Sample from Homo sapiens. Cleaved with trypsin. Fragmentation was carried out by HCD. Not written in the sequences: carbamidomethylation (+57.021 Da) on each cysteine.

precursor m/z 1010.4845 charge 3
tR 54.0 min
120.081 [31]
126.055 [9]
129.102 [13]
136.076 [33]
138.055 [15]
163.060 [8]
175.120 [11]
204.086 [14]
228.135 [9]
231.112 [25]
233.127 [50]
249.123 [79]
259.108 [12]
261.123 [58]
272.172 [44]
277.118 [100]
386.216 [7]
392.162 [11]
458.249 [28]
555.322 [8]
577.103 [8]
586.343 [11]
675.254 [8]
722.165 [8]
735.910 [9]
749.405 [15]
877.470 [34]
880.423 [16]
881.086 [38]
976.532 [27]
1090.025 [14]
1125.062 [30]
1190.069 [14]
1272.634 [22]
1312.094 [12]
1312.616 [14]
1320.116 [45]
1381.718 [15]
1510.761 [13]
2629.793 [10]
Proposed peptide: EFIPYMANEYNFQYELVQYKWPR picked at isotope +1
Assignment confidence: fairly high
Modified residues: none | Bonds covered: 11 of 22 | Protein: UDP-glucose:glycoprotein glucosyltransferase 1 (UGGT1, Q9NYU2) | Species: Homo sapiens | Neutral mass: 3028.432 Da (M+1 peak) | Stretches of unproven order: E1-F2, P4-Y5, M6-Q13, Y14-L16
Peak labels:
175.120  y1
272.172  y2
458.249  y3
586.343  y4
749.405  y5
877.470  y6
976.532  y7
1381.718  y10
1190.069  y18 2+
1320.116  y20 2+
277.118  b2
259.108  b2-H2O
249.123  a2
228.135  internal VQ
233.127  internal PY-CO
261.123  internal PY
392.162  internal PYM
120.081  immonium F
136.076  immonium Y